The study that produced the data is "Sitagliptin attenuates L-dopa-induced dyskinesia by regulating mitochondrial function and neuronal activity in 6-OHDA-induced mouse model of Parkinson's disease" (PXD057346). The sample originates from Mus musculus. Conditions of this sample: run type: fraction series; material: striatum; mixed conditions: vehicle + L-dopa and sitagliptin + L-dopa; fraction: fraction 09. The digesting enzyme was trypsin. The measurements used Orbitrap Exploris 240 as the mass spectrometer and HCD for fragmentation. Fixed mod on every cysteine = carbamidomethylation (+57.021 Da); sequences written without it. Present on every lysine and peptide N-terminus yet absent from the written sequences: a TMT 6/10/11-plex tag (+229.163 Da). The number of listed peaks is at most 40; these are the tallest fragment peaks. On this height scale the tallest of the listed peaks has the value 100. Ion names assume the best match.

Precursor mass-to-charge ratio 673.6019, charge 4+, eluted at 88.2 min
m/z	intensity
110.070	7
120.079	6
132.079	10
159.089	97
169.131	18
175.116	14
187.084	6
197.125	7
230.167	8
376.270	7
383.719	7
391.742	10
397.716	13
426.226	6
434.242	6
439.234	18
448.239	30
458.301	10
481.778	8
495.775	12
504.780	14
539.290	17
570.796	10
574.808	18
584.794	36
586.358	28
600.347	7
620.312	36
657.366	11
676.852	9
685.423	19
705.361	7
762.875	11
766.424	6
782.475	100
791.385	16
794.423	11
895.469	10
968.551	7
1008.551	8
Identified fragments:
m/z 782.475: y7
m/z 159.089: imm(W)
m/z 620.312: b9++
m/z 584.794: b8++
m/z 448.239: b6++
m/z 586.358: y5
m/z 685.423: y6
m/z 169.131: int PV-CO
m/z 439.234: b6-H2O++
m/z 791.385: b13++
m/z 504.780: b7++
m/z 175.116: y1
m/z 397.716: b5++
m/z 495.775: b7-H2O++
m/z 794.423: b5
m/z 657.366: b4
m/z 762.875: b12++
m/z 391.742: y7++
m/z 458.301: y4
m/z 895.469: b6
m/z 676.852: b10++
m/z 1008.551: b7
m/z 230.167: cleaved tag
m/z 110.070: imm(H)
m/z 968.551: y8
m/z 705.361: b11++
m/z 600.347: b3
m/z 197.125: int PV
m/z 766.424: a5
Best hit: QIEGHTICALGDGAAWPVQGLIR
Probability: 99%
Modifications: only the fixed ones
Backbone bonds with an ion: 17 of 22
Residues the ladder does not order: Q1-E3, G20-I22